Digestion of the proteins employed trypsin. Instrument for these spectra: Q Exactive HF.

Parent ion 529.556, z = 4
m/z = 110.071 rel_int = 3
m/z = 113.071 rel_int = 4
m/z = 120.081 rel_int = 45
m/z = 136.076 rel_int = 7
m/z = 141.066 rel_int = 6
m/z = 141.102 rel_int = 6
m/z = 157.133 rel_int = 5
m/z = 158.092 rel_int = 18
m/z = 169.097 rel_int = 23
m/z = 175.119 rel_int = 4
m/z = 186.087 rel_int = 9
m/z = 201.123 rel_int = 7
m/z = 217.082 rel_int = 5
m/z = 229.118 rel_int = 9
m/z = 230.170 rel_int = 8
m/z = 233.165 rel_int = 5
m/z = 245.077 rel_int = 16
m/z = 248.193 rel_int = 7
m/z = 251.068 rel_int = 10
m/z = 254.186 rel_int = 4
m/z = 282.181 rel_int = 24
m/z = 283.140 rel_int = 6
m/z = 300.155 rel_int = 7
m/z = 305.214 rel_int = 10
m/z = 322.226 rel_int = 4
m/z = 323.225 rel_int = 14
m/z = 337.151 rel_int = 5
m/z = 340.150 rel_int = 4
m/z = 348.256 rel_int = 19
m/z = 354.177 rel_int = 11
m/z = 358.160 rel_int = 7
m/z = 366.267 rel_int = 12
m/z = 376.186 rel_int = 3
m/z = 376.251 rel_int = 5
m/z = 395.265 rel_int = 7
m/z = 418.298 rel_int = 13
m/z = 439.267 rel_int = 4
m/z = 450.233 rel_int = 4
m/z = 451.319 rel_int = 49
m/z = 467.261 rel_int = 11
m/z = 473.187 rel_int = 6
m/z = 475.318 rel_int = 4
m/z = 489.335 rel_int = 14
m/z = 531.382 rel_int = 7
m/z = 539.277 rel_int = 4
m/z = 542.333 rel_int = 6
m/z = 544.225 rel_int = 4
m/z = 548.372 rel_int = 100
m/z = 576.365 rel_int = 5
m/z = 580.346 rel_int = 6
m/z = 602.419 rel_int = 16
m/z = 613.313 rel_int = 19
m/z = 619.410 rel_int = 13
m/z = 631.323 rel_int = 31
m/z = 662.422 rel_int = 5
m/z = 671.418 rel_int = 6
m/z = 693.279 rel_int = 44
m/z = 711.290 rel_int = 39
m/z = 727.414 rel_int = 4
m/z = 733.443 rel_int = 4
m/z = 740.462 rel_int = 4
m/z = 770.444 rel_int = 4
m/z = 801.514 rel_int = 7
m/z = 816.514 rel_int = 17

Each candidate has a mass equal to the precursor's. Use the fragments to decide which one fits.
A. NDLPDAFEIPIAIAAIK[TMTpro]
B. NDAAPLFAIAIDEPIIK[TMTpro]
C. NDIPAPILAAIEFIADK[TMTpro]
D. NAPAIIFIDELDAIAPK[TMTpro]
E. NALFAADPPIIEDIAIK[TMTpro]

Best fit: D

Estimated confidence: 99%
Annotation: 451.319 is y1; 548.372 is y2; 619.410 is y3; 186.087 is b2; 283.140 is b3; 354.177 is b4; 467.261 is b5; 580.346 is b6; 727.414 is b7; 337.151 is b4-NH3; 450.233 is b5-NH3; 158.092 is a2; 439.267 is a5; 282.181 is int PAI; 300.155 is int LDA; 340.150 is int IDE-H2O; 358.160 is int IDE; 376.186 is int FID; 395.265 is int PAII; 473.187 is int DELD; 542.333 is int PAIIF; 120.081 is immonium F; 305.214 is whole tag